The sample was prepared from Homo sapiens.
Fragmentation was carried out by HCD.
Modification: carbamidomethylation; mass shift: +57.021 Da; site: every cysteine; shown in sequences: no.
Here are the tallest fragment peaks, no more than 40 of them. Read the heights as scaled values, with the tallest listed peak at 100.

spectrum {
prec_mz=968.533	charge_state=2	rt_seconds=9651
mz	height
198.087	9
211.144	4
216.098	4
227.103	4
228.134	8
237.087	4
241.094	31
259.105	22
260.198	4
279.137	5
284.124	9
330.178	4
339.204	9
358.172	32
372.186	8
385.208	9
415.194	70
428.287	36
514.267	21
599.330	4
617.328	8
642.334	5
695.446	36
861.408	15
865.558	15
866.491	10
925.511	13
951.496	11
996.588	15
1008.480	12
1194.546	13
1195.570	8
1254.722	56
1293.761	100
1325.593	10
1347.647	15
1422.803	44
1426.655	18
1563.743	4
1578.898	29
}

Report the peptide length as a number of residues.
19 residues in total.

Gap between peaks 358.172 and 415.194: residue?
gap=57.022; residue=glycine (G); residue mass=57.021

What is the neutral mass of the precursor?
Take the m/z, subtract 1.00728, multiply what remains by 2, and you get 1935.051 Da.

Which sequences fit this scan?
- (carb)-SQVGVEPSIMGIGPIPAIK	near certain, 99%

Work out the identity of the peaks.
y2 (260.198) | y4 (428.287) | y7 (695.446) | y9 (865.558) | y10 (996.588) | y13 (1293.761) | y14 (1422.803) | y16 (1578.898) | b2 (259.105) | b3 (358.172) | b4 (415.194) | b5 (514.267) | b2-18 (241.094) | a3 (330.178) | int PI (211.144) | int EP (227.103) | int QV (228.134) | int VGVE (385.208)